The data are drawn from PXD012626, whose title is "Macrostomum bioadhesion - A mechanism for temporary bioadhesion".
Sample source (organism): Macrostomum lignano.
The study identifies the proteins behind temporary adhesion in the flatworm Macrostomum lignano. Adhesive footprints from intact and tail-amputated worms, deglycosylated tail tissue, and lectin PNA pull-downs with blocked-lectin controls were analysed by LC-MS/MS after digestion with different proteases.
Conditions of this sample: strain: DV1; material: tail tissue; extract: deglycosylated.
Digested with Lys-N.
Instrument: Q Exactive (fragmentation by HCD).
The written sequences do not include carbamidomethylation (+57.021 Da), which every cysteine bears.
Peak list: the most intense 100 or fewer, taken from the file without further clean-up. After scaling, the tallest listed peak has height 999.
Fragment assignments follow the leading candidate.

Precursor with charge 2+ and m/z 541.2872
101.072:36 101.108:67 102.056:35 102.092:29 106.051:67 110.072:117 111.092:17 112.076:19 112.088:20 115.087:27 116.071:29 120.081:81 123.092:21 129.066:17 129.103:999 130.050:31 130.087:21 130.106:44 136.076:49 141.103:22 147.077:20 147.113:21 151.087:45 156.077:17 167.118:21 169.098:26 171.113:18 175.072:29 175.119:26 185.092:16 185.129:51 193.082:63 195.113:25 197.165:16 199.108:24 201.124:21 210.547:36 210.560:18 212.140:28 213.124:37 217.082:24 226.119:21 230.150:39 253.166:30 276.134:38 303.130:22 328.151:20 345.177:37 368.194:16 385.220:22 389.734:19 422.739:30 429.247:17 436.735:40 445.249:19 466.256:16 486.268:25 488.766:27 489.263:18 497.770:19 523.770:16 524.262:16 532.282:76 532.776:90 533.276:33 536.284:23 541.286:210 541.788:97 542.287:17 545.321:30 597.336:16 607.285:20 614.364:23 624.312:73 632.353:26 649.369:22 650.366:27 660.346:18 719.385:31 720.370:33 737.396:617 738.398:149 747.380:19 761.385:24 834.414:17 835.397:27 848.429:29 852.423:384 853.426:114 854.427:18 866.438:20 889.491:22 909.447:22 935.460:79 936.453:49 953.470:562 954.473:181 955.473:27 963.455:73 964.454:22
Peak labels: 106.051 = y_1 +S | 193.082 = y_2 +S | 624.312 = y_5 +RFQ | 737.396 = y_6 +L | 852.423 = y_7 +D | 953.470 = y_8 +T | 230.150 = b_2 +KT | 345.177 = b_3 +D | 614.364 = b_5 +LR | 889.491 = b_7 +FQ | 445.249 = b_7(2+) | 488.766 = b_8(2+) +S | 175.072 = y_2-H2O | 303.130 = y_3-H2O | 607.285 = y_5-NH3 | 719.385 = y_6-H2O | 720.370 = y_6-NH3 | 834.414 = y_7-H2O | 835.397 = y_7-NH3 | 935.460 = y_8-H2O | 212.140 = b_2-H2O | 213.124 = b_2-NH3 | 328.151 = b_3-NH3 | 597.336 = b_5-NH3 | 436.735 = b_7-NH3(2+) | 101.108 = a_1 | 532.282 = precursor-H2O(2+) | 532.776 = precursor-NH3(2+) | 541.286 = precursor(2+) | 217.082 = TD internal | 276.134 = FQ internal | 385.220 = DLR internal | 486.268 = TDLR internal | 545.321 = LRFQ internal | 101.072 = imm Q | 112.088 = imm R-NH3 | 120.081 = imm F | 489.263 = b_8(2+) 13C | 533.276 = precursor-NH3(2+) 13C | 541.788 = precursor(2+) 13C | 542.287 = precursor(2+) 13C2 | 738.398 = y_6 13C | 853.426 = y_7 13C | 854.427 = y_7 13C2 | 954.473 = y_8 13C | 955.473 = y_8 13C2
What it could be: {"KTDLRFQSS": "near certain"}
Modified residues: none
Elemental formula: C46H76N14O16
Theoretical neutral mass: 1080.5564 Da
Precursor mass error: +3.2 ppm
Measured neutral mass: 1080.560 Da
Cleavage: one end was not made by the enzyme